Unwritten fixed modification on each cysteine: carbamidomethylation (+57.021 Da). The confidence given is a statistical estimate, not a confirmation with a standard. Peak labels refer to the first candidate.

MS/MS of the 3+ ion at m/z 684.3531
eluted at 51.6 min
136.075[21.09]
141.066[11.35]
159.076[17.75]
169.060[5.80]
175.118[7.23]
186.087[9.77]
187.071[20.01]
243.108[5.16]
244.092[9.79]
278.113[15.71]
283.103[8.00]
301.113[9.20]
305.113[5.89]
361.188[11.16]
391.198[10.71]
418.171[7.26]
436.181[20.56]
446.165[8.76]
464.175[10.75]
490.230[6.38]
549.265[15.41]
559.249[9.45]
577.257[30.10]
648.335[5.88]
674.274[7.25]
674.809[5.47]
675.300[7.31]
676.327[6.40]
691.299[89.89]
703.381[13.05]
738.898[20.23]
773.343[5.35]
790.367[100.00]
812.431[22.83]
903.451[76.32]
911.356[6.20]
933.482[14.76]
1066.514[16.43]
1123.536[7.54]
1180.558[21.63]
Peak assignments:
mz,ion
812.431,y15++
738.898,y14++
933.482,y18++
703.381,y13++
186.087,b2+
283.103,b4-NH3+
169.060,b2-NH3+
243.108,b3+
Leading candidate: ANGGQFASINRPIAGPTHDK
Probability correct: 0.90
Mods: none | Elemental formula: C88H139N29O28 | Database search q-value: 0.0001 | Neutral mass: 2050.037 Da
Probable co-eluting peptide: GEGGYLVNSEGER [z=2] - y1+ 175.118, b2+ 187.071, b3+ 244.092, b4+ 301.113, b5+ 464.175, b6+ 577.257, b7+ 676.327, y6+ 691.299, b8+ 790.367, y8+ 903.451, y9+ 1066.514, y10+ 1123.536, y11+ 1180.558

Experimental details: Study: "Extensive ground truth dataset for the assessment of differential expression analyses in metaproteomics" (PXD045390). Digestion: trypsin. Acquisition details: instrument Orbitrap Exploris 480, fragmentation HCD.